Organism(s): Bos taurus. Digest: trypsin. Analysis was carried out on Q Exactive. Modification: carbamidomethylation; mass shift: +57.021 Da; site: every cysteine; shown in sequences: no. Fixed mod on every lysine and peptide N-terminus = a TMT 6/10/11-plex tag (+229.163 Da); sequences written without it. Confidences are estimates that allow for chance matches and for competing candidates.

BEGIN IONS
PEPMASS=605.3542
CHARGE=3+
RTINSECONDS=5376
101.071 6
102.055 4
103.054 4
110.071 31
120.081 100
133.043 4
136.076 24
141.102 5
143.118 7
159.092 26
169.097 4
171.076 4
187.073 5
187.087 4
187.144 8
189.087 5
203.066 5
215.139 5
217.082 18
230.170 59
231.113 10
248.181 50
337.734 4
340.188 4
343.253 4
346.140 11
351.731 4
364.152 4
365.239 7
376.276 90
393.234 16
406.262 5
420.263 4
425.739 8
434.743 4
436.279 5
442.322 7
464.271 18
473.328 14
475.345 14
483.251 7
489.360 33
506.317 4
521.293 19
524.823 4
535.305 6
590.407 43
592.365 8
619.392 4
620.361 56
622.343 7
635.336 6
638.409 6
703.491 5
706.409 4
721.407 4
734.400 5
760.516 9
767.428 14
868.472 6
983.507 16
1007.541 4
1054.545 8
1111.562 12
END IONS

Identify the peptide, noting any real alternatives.
YAGVFTDAGLTLK
Est. probability: 0.99

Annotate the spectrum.
imm(F) = 120.08 | y1 = 376.28 | whole tag = 230.17 | b4 = 620.36 | y3 = 590.41 | y2 = 489.36 | imm(Y) = 136.08 | b3 = 521.29 | b2 = 464.27 | int. TD = 217.08 | b1 = 393.23 | b7 = 983.51 | b5 = 767.43 | b9 = 1111.56 | int. FTD-H2O = 346.14 | y5 = 760.52 | a4 = 592.37 | int. LT-CO = 187.14 | b8 = 1054.55 | a1 = 365.24 | b6 = 868.47 | int. LT = 215.14 | a2 = 436.28 | y4 = 703.49 | int. TD-CO = 189.09 | int. DA = 187.07 | int. FTD = 364.15

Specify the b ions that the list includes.
b1, b2, b3, b4, b5, b6, b7, b8 and b9.